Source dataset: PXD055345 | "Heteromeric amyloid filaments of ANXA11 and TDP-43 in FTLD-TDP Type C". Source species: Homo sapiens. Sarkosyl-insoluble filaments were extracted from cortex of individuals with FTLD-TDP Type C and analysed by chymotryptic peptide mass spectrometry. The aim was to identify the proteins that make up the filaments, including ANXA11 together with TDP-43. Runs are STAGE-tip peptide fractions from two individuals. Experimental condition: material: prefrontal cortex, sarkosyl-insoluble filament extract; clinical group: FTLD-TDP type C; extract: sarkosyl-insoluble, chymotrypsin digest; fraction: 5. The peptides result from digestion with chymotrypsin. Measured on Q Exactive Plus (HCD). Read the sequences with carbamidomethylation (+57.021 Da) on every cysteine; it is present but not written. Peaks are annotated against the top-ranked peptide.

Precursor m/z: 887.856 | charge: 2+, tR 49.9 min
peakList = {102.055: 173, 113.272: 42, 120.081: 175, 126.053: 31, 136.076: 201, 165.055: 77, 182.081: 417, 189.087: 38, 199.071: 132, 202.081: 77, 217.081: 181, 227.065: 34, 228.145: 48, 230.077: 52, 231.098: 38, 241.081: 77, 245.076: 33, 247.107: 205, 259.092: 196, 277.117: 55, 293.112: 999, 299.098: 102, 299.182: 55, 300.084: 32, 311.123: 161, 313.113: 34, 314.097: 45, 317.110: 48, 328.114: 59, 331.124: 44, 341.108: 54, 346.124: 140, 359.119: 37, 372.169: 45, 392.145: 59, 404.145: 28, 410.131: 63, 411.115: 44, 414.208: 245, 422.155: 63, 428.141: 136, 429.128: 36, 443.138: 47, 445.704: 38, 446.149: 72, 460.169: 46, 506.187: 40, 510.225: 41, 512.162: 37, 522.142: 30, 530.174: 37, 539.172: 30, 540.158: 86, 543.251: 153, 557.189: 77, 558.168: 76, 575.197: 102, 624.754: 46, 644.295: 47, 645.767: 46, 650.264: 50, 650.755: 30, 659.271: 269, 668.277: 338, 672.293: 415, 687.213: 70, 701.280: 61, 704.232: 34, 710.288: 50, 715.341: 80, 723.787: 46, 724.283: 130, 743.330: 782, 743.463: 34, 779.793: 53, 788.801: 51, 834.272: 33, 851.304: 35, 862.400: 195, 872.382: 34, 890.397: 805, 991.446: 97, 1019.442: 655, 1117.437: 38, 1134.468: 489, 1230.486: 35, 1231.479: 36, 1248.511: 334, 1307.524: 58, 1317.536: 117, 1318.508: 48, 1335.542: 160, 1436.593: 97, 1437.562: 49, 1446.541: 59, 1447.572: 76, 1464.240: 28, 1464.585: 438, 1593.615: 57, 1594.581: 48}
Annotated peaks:
y1 +Y 182.081
y2 +E 311.123
b2 +RA 228.145
b3 +A 299.182
b4 +D 414.208
b5 +E 543.251
b6 +E 672.293
b7 +A 743.330
b7^2+ 372.169
b8 +F 890.397
b8^2+ 445.704
b9 +E 1019.442
b9^2+ 510.225
b10 +D 1134.468
b11 +N 1248.511
b11^2+ 624.754
b12 +S 1335.542
b12^2+ 668.277
b13 +E 1464.585
b14 +E 1593.615
y2-H2O 293.112
y3-H2O 422.155
b8-H2O 872.382
b10-NH3 1117.437
b11-NH3 1231.479
b12-H2O 1317.536
b12-NH3 1318.508
b12-H2O^2+ 659.271
b13-H2O^2+ 723.787
b13-NH3^2+ 724.283
b14-NH3^2+ 788.801
a6 644.295
a8 862.400
a9 991.446
a13 1436.593
internal SE-CO 189.087
internal SE-H2O 199.071
internal NS 202.081
internal SE 217.081
internal DE-H2O 227.065
internal DN 230.077
internal EE-CO 231.098
internal EE-H2O 241.081
internal DE 245.076
internal EE 259.092
internal FE 277.117
internal DNS-H2O 299.098
internal NSE-H2O 313.113
internal DNS 317.110
internal SEE-H2O 328.114
internal NSE 331.124
internal EDN-H2O 341.108
internal SEE 346.124
internal EDN 359.119
internal FED 392.145
internal EDNS 446.149
internal NSEE 460.169
internal FEDN 506.187
E immonium 102.055
F immonium 120.081
Y immonium 136.076
Interpretation: RAADEEAFEDNSEEY
Confidence: almost certain
Matched intensity: 82% | Cleavages seen: 13 of 14 | Taxon: Homo sapiens | Residues whose order the peaks leave open: R1-A2